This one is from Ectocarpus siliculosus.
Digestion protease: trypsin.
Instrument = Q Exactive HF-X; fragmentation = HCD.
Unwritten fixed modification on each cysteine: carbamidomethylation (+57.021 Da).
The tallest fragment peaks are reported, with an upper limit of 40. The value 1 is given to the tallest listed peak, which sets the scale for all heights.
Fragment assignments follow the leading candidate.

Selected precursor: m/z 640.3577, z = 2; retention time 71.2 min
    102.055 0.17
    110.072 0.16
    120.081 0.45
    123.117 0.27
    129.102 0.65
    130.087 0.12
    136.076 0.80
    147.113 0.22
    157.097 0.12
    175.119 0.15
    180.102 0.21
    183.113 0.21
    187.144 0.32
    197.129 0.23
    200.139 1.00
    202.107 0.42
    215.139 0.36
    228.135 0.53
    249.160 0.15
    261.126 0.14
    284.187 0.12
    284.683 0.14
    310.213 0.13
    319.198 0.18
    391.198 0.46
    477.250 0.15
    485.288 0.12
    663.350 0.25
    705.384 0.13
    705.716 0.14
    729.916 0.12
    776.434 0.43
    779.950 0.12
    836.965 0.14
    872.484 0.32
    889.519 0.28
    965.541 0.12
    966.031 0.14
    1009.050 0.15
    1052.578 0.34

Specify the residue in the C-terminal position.
That is lysine (K).

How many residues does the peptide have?
Length: 11 residues.

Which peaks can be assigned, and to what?
147.113 y1+ +K, 477.250 y4+ +CGI, 663.350 y6+ +SV, 776.434 y7+ +I, 889.519 y8+ +I, 1052.578 y9+ +Y, 228.135 b2+ +NL, 391.198 b3+ +Y, 129.102 y1-H2O+, 130.087 y1-NH3+, 872.484 y8-NH3+, 200.139 a2+, 136.076 imm(Y)

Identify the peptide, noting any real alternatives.
NLYIISVCGIK (near certain, 99%)

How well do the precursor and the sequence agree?
Calc. m/z 640.3576, error +0.2 ppm.

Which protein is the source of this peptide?
60S ribosomal protein L23 (Esi_0174_0048, D8LGN4), residues 36 to 46.

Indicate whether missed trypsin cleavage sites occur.
Missed cleavages: none.